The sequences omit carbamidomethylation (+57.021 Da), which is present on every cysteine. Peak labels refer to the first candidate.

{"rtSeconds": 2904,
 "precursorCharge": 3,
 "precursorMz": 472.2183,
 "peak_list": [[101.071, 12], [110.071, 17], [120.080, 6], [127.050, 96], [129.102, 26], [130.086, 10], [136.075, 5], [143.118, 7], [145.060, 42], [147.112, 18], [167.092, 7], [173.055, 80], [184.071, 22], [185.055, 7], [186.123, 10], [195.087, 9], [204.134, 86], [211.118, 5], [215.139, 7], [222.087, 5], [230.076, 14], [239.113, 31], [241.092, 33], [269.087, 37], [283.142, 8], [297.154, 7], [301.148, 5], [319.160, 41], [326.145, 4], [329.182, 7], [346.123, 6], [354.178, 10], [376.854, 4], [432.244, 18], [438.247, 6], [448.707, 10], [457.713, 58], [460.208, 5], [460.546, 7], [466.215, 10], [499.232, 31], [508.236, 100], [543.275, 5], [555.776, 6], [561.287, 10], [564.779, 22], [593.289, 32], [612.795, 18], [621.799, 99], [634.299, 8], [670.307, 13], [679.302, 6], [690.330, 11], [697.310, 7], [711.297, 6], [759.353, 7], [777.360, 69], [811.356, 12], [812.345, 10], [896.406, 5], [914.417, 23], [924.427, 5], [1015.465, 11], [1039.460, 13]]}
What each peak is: 147.112: y1, 204.134: y2, 319.160: y3, 432.244: y4, 561.287: y5, 690.330: y6, 777.360: y7, 914.417: y8, 457.713: y8^2, 1015.465: y9, 508.236: y9^2, 564.779: y10^2, 593.289: y11^2, 621.799: y12^2, 173.055: b2, 230.076: b3, 129.102: y1-H2O, 130.086: y1-NH3, 186.123: y2-H2O, 301.148: y3-H2O, 543.275: y5-H2O, 759.353: y7-H2O, 896.406: y8-H2O, 448.707: y8-H2O^2, 499.232: y9-H2O^2, 555.776: y10-H2O^2, 612.795: y12-H2O^2, 670.307: y13-H2O^2, 269.087: b4-H2O, 145.060: a2, 466.215: precursor-H2O^3, 211.118: internal-TH-CO, 215.139: internal-IT, 239.113: internal-TH, 326.145: internal-THS, 329.182: internal-GGIT, 346.123: internal-SEE, 110.071: imm. H
Proposed sequence: GDGGITHSEEIN(deam)GK (prob. 99%)
Modifications: deamidation on N12
Chemical formula: C57H91N17O25
Monoisotopic mass: 1413.6372 Da
Precursor error: -2.9 ppm
Explained intensity: 76%
Measured neutral mass: 1413.633 Da

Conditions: Material from Homo sapiens was analysed. Sample details: material: colorectal tissue, microdissected cells (FFPE); clinical group: normal mucosa. Peptides were produced with trypsin as the protease. MS2 fragmentation method: HCD.